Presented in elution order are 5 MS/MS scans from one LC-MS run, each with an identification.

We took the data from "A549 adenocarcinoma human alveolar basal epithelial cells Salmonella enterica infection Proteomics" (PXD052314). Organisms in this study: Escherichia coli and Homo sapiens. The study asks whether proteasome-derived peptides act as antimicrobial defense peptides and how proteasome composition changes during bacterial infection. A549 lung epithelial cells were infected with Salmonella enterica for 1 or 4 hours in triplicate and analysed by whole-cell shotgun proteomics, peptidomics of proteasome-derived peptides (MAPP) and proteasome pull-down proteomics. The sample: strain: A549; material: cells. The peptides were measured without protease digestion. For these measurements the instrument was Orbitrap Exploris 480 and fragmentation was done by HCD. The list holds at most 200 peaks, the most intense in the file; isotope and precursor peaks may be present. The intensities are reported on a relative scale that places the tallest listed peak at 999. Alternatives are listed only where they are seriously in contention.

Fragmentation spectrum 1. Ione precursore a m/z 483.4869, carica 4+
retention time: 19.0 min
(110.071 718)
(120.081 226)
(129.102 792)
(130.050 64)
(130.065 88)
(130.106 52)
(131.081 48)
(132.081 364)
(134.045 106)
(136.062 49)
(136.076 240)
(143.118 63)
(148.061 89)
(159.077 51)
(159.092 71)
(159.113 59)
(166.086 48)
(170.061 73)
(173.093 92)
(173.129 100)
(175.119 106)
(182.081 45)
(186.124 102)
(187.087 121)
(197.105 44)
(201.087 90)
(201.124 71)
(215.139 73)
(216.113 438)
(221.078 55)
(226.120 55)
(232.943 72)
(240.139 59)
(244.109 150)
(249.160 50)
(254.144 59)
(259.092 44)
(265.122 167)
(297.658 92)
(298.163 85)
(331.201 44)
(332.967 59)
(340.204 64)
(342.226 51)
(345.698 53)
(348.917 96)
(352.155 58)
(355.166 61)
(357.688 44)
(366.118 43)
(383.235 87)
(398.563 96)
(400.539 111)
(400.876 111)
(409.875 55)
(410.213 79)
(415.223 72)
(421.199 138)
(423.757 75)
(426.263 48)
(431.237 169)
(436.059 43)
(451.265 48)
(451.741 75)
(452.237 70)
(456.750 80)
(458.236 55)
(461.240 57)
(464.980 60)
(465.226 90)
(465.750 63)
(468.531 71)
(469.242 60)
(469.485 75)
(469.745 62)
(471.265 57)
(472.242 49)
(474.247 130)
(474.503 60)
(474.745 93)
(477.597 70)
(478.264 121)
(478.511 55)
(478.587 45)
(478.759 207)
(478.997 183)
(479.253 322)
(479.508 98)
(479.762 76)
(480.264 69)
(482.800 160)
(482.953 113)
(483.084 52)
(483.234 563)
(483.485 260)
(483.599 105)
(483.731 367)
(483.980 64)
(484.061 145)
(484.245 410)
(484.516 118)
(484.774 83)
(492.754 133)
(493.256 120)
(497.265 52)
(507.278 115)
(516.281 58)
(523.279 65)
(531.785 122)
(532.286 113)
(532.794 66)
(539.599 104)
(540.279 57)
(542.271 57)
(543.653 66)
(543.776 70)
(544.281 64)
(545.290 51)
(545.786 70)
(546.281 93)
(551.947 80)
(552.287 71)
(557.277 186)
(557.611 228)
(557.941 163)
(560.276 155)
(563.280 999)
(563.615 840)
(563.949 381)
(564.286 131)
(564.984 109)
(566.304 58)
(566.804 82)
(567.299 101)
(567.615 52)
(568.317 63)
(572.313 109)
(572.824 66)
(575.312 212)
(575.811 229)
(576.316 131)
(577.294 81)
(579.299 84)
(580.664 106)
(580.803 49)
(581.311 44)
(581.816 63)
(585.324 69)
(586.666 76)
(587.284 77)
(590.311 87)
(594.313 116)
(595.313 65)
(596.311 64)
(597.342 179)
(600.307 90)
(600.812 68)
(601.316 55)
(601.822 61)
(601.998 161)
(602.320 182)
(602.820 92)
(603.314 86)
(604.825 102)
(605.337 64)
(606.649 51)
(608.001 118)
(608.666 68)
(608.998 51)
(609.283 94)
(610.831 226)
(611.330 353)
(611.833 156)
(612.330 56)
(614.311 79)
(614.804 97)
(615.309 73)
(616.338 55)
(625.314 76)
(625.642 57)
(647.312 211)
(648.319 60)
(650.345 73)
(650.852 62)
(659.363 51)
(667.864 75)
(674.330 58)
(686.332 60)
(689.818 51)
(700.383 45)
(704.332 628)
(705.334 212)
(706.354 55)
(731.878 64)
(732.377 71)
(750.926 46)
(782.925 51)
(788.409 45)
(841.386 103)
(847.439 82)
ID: GWGRKETQFHGSEGRQA
How sure: almost certain
Protein's organism: Homo sapiens
What each peak is: 110.071 is imm(H), 120.081 is imm(F), 159.092 is imm(W), 201.087 is y2-NH3, 216.113 is a2, 244.109 is b2, 342.226 is int GRK, 357.688 is b6^2, 409.875 is b10^3, 410.213 is b10^3 M+1, 421.199 is y8^2, 431.237 is y4, 471.265 is int GRKE, 472.242 is b8^2, 483.485 is parent^4, 483.731 is parent^4 M+1, 483.980 is parent^4 M+2, 542.271 is y5-H2O, 545.786 is b9^2, 560.276 is y5, 563.280 is y15^3, 563.615 is y15^3 M+1, 563.949 is y15^3 M+2, 564.286 is y15^3 M+3, 585.324 is b5, 609.283 is y11^2, 614.311 is b10^2, 625.314 is y16^3, 647.312 is y6, 648.319 is y6 M+1, 686.332 is b12^2, 704.332 is y7, 705.334 is y7 M+1, 841.386 is y8

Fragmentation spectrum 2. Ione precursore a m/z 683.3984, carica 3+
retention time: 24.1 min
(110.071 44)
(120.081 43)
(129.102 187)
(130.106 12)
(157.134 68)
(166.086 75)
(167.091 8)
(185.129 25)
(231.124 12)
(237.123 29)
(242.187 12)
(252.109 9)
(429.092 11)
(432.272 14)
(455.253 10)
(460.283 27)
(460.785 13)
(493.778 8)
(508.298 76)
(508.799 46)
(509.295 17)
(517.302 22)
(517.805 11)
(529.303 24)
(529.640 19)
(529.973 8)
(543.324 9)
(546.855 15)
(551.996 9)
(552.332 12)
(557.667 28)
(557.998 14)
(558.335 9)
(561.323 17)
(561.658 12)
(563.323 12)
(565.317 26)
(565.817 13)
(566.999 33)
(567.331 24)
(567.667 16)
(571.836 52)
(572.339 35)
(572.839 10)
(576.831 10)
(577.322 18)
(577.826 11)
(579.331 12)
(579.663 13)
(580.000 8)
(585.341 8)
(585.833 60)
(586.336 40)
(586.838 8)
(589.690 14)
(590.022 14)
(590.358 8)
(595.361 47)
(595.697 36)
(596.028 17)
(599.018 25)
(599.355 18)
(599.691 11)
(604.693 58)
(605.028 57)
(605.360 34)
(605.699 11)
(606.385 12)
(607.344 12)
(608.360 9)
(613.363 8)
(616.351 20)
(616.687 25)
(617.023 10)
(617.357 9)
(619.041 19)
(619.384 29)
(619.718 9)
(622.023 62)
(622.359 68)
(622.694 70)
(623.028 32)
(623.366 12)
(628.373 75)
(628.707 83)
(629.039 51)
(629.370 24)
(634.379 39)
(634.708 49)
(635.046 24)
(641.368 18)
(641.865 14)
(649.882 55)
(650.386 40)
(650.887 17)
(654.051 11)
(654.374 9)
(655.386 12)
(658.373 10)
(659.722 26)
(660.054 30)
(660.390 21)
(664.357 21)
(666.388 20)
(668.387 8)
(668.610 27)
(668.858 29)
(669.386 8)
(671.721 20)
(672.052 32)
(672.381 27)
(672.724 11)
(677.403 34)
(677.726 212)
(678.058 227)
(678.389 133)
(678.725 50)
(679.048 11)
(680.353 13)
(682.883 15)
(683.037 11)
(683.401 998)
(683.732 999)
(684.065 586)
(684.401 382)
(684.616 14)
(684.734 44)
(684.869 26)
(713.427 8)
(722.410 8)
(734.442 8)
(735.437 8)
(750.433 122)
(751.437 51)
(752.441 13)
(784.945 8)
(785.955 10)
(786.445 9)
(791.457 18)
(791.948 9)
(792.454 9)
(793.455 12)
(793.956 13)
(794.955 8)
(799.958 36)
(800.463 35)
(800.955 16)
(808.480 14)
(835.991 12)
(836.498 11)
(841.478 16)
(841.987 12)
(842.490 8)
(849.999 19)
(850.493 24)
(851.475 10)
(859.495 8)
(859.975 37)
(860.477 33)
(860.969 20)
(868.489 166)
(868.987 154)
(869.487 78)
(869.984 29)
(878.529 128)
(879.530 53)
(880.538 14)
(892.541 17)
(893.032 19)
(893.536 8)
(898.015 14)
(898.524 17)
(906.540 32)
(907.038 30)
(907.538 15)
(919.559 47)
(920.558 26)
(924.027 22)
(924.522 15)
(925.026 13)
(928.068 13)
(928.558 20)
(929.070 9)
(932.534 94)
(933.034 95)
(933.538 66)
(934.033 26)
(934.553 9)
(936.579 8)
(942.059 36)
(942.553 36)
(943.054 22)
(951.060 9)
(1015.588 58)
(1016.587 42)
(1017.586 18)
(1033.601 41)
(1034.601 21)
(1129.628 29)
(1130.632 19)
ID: ALKHRQGKNHKMRIIAF
How sure: almost certain
Protein's organism: Homo sapiens
What each peak is: 110.071 is imm(H), 120.081 is imm(F), 157.134 is a2, 166.086 is y1, 167.091 is y1 M+1, 185.129 is b2, 237.123 is y2, 242.187 is int LK, 252.109 is int NH, 432.272 is b4-H2O, 460.283 is b8^2, 460.785 is b8^2 M+1, 508.298 is y8^2, 508.799 is y8^2 M+1, 517.302 is b9^2, 517.805 is b9^2 M+1, 565.317 is y9^2, 565.817 is y9^2 M+1, 576.831 is b10-H2O^2, 577.322 is b10-NH3^2, 577.826 is b10-NH3^2 M+1, 579.331 is y14^3, 579.663 is y14^3 M+1, 580.000 is y14^3 M+2, 585.833 is b10^2, 586.336 is b10^2 M+1, 586.838 is b10^2 M+2, 606.385 is b5, 622.023 is y15^3, 622.359 is y15^3 M+1, 622.694 is y15^3 M+2, 623.028 is y15^3 M+3, 641.368 is b11-NH3^2, 641.865 is b11-NH3^2 M+1, 649.882 is b11^2, 650.386 is b11^2 M+1, 650.887 is b11^2 M+2, 659.722 is y16^3, 660.054 is y16^3 M+1, 660.390 is y16^3 M+2, 677.403 is parent-H2O^3, 677.726 is parent-NH3^3, 678.058 is parent-NH3^3 M+1, 678.389 is parent-NH3^3 M+2, 678.725 is parent-NH3^3 M+3, 683.401 is parent^3, 683.732 is parent^3 M+1, 684.065 is parent^3 M+2, 684.401 is parent^3 M+3, 734.442 is b6, 750.433 is y6, 751.437 is y6 M+1, 752.441 is y6 M+2, 784.945 is b13-NH3^2, 791.457 is b7, 792.454 is b7 M+1, 793.455 is b13^2, 793.956 is b13^2 M+1, 799.958 is y13^2, 800.463 is y13^2 M+1, 841.478 is b14-NH3^2, 841.987 is b14-NH3^2 M+1, 842.490 is b14-NH3^2 M+2, 849.999 is b14^2, 859.975 is y14-NH3^2, 860.477 is y14-NH3^2 M+1, 868.489 is y14^2, 868.987 is y14^2 M+1, 869.487 is y14^2 M+2, 869.984 is y14^2 M+3, 878.529 is y7, 879.530 is y7 M+1, 880.538 is y7 M+2, 898.015 is b15-NH3^2, 898.524 is b15-NH3^2 M+1, 906.540 is b15^2, 907.038 is b15^2 M+1, 907.538 is b15^2 M+2, 919.559 is b8, 920.558 is b8 M+1, 924.027 is y15-NH3^2, 924.522 is y15-NH3^2 M+1, 925.026 is y15-NH3^2 M+2, 932.534 is y15^2, 933.034 is y15^2 M+1, 933.538 is y15^2 M+2, 934.033 is y15^2 M+3, 942.059 is b16^2, 942.553 is b16^2 M+1, 943.054 is b16^2 M+2, 1015.588 is y8, 1016.587 is y8 M+1, 1017.586 is y8 M+2, 1033.601 is b9, 1034.601 is b9 M+1, 1129.628 is y9, 1130.632 is y9 M+1

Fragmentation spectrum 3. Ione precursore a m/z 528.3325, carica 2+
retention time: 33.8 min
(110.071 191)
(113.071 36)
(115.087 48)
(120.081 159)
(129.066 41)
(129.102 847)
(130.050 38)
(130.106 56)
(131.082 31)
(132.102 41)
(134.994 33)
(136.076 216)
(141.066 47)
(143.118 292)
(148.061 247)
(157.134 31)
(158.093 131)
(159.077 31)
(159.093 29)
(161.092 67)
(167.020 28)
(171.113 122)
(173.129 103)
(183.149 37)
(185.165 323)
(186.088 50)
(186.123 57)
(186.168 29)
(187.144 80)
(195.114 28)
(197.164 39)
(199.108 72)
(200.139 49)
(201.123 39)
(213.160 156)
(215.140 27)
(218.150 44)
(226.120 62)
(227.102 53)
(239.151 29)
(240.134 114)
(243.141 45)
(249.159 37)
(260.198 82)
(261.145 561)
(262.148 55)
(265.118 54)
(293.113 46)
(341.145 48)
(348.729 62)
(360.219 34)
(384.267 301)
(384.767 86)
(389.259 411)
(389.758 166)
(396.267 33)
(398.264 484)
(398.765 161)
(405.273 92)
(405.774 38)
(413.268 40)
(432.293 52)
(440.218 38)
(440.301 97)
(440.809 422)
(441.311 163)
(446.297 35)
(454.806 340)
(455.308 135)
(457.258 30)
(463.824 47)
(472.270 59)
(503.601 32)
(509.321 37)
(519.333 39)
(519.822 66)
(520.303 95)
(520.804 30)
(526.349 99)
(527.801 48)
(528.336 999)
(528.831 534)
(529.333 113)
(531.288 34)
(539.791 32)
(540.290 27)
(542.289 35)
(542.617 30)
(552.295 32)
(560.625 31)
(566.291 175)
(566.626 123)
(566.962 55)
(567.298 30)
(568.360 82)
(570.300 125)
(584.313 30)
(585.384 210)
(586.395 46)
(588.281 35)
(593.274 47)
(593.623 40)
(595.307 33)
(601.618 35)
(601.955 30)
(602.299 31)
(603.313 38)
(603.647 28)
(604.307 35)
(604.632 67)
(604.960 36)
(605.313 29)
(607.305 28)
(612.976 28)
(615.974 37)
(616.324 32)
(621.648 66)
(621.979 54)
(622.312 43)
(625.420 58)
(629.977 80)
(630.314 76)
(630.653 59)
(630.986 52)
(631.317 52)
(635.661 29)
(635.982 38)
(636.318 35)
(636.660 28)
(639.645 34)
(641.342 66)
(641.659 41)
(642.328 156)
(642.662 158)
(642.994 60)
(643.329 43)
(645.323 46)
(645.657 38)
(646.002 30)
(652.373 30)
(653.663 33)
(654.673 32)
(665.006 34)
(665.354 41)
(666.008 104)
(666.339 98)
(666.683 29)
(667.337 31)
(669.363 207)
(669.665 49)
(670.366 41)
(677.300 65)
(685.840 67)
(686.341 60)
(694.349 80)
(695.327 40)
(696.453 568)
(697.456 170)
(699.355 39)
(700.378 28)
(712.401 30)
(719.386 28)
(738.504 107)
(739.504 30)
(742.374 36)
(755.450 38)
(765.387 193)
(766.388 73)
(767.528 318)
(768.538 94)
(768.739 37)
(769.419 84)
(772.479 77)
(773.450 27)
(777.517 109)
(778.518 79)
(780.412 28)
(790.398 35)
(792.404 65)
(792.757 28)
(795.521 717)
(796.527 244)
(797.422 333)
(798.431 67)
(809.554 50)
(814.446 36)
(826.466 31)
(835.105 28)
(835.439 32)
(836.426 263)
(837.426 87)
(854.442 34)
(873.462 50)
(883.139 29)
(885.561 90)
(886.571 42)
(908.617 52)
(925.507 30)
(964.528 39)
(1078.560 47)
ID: GLIRQKVLE
How sure: almost certain
Protein's organism: Homo sapiens
What each peak is: 130.050 is y1-H2O, 143.118 is a2, 148.061 is y1, 171.113 is b2, 261.145 is y2, 262.148 is y2 M+1, 348.729 is b6^2, 389.259 is b7-H2O^2, 389.758 is b7-H2O^2 M+1, 398.264 is b7^2, 398.765 is b7^2 M+1, 440.301 is b4, 446.297 is b8-NH3^2, 454.806 is b8^2, 455.308 is b8^2 M+1, 519.333 is parent-H2O^2, 519.822 is parent-NH3^2, 526.349 is int IRQK, 528.336 is parent^2, 568.360 is b5, 696.453 is b6, 697.456 is b6 M+1, 755.450 is y6-NH3, 767.528 is a7, 768.538 is a7 M+1, 777.517 is b7-H2O, 778.518 is b7-H2O M+1, 795.521 is b7, 796.527 is b7 M+1, 885.561 is y7, 886.571 is y7 M+1
Likely interfering peptide: VLYENKAAYERQV, charge 3, m/z 528.28; its peaks: 213.160 is b2, 531.288 is y4, 694.349 is y5, 765.387 is y6, 836.426 is y7, 964.528 is y8, 1078.560 is y9

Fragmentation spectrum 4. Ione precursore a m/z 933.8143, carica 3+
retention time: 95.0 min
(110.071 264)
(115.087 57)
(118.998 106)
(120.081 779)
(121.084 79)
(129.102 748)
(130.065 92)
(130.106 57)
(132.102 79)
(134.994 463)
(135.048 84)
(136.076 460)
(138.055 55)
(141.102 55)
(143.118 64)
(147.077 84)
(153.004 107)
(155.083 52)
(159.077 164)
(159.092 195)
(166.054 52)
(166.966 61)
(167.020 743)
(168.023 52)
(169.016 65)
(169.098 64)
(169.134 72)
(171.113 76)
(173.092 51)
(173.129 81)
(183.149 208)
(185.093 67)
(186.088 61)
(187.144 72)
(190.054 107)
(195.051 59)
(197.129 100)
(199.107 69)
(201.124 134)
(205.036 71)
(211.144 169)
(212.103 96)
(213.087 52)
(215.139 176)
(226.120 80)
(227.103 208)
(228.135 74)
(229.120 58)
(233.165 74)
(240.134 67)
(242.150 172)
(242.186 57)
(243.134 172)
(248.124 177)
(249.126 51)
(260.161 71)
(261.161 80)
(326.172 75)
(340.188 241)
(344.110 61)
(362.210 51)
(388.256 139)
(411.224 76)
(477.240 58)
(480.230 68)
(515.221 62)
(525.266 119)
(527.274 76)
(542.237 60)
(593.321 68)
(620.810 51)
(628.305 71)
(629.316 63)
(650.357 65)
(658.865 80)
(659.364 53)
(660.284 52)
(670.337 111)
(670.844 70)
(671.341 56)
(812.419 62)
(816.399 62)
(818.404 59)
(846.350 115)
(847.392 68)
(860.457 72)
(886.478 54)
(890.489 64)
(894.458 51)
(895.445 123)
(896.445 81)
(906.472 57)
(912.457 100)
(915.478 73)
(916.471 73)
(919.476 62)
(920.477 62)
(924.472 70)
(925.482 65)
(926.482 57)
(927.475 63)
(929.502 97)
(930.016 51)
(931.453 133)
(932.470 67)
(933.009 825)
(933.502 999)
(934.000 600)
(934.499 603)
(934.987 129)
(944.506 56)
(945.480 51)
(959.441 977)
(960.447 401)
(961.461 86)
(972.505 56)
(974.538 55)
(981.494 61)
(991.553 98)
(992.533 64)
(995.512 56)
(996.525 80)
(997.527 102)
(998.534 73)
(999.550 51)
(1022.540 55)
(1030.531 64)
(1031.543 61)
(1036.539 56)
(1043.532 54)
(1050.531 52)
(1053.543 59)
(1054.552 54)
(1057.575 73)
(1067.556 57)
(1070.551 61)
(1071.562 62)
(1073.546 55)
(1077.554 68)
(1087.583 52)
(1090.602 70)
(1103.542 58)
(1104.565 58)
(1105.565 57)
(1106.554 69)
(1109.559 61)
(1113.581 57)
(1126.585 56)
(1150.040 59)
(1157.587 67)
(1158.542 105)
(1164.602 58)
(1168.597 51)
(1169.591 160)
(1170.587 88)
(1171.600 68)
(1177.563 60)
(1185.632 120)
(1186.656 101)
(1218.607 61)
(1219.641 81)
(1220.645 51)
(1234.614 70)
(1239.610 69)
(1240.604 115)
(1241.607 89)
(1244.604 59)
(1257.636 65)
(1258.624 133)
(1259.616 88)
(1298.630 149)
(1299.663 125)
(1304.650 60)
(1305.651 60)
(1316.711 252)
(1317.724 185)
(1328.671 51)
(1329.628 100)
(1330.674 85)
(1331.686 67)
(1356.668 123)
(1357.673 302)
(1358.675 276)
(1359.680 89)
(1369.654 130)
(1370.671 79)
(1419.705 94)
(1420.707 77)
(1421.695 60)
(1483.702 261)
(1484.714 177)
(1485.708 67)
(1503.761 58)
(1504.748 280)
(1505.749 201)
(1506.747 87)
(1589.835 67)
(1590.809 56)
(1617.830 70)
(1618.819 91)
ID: (ac)-M(ox)EGQRWLPLEANPEVTNQFLKQL
How sure: highly likely
Protein's organism: Homo sapiens
What each peak is: 120.081 is imm(F), 121.084 is imm(F) M+1, 132.102 is y1, 159.092 is imm(W), 190.054 is b1, 242.150 is y2-H2O, 243.134 is y2-NH3, 260.161 is y2, 326.172 is int PEV, 340.188 is int PLE, 388.256 is y3, 411.224 is int PLEA, 480.230 is b7^2, 525.266 is int PLEAN, 650.357 is y11-NH3^2, 658.865 is y11^2, 659.364 is y11^2 M+1, 660.284 is b5, 846.350 is b6, 895.445 is b7-CH4SO, 896.445 is b7-CH4SO M+1, 931.453 is a7, 959.441 is b7, 960.447 is b7 M+1, 974.538 is y8-NH3, 991.553 is y8, 1150.040 is b19^2, 1169.591 is b9, 1170.587 is b9 M+1, 1171.600 is b9 M+2, 1298.630 is b10, 1316.711 is y11, 1317.724 is y11 M+1, 1369.654 is b11, 1419.705 is b12-CH4SO, 1420.707 is b12-CH4SO M+1, 1483.702 is b12, 1484.714 is b12 M+1, 1485.708 is b12 M+2

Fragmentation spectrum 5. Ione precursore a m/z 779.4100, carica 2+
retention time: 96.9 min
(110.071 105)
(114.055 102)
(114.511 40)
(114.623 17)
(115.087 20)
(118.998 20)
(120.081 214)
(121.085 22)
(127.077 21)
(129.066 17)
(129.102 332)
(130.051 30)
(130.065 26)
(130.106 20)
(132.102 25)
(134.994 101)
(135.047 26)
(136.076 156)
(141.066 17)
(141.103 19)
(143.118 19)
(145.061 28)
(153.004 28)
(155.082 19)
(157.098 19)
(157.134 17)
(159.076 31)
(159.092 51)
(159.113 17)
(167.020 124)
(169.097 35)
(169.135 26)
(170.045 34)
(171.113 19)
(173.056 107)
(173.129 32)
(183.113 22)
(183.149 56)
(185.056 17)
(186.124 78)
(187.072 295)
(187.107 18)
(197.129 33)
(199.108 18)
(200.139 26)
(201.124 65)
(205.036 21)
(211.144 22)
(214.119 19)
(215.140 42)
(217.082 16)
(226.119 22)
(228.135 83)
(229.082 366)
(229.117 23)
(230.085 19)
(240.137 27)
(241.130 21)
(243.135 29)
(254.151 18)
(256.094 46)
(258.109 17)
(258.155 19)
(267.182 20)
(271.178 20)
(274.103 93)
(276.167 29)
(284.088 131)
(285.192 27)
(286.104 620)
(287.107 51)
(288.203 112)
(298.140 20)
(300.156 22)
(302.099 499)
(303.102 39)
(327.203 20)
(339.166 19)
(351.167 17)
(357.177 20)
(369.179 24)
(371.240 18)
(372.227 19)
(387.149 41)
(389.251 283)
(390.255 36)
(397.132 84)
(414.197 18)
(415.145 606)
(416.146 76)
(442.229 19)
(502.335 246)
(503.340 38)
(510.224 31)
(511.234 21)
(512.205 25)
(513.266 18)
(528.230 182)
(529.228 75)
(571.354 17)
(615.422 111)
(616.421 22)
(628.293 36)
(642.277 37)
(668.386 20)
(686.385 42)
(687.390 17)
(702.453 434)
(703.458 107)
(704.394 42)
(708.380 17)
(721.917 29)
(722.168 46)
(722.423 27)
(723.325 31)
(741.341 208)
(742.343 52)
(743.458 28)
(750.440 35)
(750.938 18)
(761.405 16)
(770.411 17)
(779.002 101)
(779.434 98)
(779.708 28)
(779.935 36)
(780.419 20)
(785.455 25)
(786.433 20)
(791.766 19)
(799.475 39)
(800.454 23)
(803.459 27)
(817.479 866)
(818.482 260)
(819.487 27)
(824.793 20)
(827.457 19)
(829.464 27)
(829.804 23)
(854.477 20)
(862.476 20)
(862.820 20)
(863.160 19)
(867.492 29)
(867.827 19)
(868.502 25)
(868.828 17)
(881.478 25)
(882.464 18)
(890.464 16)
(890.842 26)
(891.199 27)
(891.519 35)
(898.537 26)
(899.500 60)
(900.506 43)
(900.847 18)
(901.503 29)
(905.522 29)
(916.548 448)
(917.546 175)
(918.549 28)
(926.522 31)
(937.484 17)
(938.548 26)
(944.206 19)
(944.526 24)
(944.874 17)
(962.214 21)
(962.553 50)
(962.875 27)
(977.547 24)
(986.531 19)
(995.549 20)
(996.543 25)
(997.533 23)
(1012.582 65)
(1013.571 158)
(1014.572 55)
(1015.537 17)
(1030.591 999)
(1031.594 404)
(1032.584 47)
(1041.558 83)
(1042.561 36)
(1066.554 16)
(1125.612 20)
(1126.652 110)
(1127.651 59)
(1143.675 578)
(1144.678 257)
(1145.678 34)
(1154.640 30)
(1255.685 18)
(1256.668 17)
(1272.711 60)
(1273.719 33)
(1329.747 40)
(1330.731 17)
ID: (ac)-ADGELNVDSLITRL
How sure: almost certain
Protein's organism: Homo sapiens
What each peak is: 114.055 is b1, 132.102 is y1, 145.061 is int DG-CO, 159.076 is int GE-CO, 173.056 is int DG, 173.129 is int SL-CO, 183.113 is int SL-H2O, 186.124 is int NV-CO, 187.072 is int GE, 197.129 is int IT-H2O, 200.139 is int LN-CO, 201.124 is int SL, 214.119 is int NV, 215.140 is int IT, 228.135 is int LN, 229.082 is b2, 230.085 is b2 M+1, 243.135 is int EL, 258.109 is a3, 258.155 is int TR, 271.178 is y2-NH3, 284.088 is int DGE-H2O, 286.104 is b3, 287.107 is b3 M+1, 288.203 is y2, 300.156 is int GEL, 302.099 is int DGE, 303.102 is int DGE M+1, 327.203 is int LNV, 339.166 is int ELN-H2O, 357.177 is int ELN, 371.240 is y3-H2O, 372.227 is y3-NH3, 387.149 is a4, 389.251 is y3, 390.255 is y3 M+1, 397.132 is b4-H2O, 414.197 is int GELN, 415.145 is b4, 416.146 is b4 M+1, 442.229 is int LNVD, 502.335 is y4, 503.340 is y4 M+1, 510.224 is b5-H2O, 528.230 is b5, 615.422 is y5, 616.421 is y5 M+1, 642.277 is b6, 702.453 is y6, 703.458 is y6 M+1, 723.325 is b7-H2O, 741.341 is b7, 742.343 is b7 M+1, 770.411 is parent-H2O^2, 799.475 is y7-H2O, 800.454 is y7-NH3, 817.479 is y7, 818.482 is y7 M+1, 819.487 is y7 M+2, 898.537 is y8-H2O, 916.548 is y8, 917.546 is y8 M+1, 918.549 is y8 M+2, 1012.582 is y9-H2O, 1013.571 is y9-NH3, 1014.572 is y9-NH3 M+1, 1030.591 is y9, 1031.594 is y9 M+1, 1126.652 is y10-NH3, 1127.651 is y10-NH3 M+1, 1143.675 is y10, 1144.678 is y10 M+1, 1145.678 is y10 M+2, 1255.685 is y11-NH3, 1272.711 is y11, 1273.719 is y11 M+1, 1329.747 is y12